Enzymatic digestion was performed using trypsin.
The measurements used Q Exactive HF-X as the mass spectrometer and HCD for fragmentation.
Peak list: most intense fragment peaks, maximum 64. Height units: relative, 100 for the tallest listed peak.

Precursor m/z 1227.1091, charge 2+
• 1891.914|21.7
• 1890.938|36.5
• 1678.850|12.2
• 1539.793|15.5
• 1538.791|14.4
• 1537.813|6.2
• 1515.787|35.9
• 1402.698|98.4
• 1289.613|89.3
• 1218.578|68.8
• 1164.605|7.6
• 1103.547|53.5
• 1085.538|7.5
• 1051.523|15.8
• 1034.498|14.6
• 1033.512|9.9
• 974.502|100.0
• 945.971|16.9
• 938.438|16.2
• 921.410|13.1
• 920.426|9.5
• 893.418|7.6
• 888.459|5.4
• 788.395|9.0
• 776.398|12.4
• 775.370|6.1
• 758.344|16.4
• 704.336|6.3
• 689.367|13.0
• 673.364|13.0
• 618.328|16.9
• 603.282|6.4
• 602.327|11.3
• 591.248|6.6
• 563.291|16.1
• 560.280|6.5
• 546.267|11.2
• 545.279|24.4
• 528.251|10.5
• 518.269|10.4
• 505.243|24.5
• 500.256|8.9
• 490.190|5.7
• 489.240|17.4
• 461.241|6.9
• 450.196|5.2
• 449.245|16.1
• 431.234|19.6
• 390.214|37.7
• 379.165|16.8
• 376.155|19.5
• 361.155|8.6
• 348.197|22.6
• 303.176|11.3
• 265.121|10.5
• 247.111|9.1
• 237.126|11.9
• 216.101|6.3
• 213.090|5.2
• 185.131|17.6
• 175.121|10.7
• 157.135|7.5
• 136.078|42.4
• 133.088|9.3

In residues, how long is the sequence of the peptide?
A total of 22 residues.

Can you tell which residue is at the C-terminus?
Arginine, symbol R.

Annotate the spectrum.
136.078 -> immonium Y; 157.135 -> a2; 175.121 -> y1; 185.131 -> b2; 213.090 -> int(PD); 216.101 -> int(TN); 237.126 -> int(YT-CO); 247.111 -> int(YT-H2O); 265.121 -> int(YT); 348.197 -> b3; 361.155 -> int(YTN-H2O); 376.155 -> int(PDY); 379.165 -> int(YTN); 390.214 -> y3; 431.234 -> b4-H2O; 449.245 -> b4; 489.240 -> int(PDYI); 505.243 -> y4; 545.279 -> b5-H2O; 546.267 -> b5-NH3; 563.291 -> b5; 602.327 -> int(PDYIL); 618.328 -> y5; 673.364 -> int(PDYILA); 689.367 -> y6; 758.344 -> b7-NH3; 775.370 -> b7; 776.398 -> y7; 920.426 -> b8-H2O; 921.410 -> b8-NH3; 938.438 -> b8; 945.971 -> y17(2+); 974.502 -> y9; 1033.512 -> b9-H2O; 1034.498 -> b9-NH3; 1051.523 -> b9; 1085.538 -> y10-H2O; 1103.547 -> y10; 1164.605 -> b10; 1218.578 -> y11; 1289.613 -> y12; 1402.698 -> y13; 1515.787 -> y14; 1678.850 -> y15; 1890.938 -> y17

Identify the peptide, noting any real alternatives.
  ALYTNPDYILADEPTSALDSQR	99%

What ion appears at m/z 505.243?
What appears at m/z 505.243 is y4, namely the last 4 residues (DSQR), charge 1+.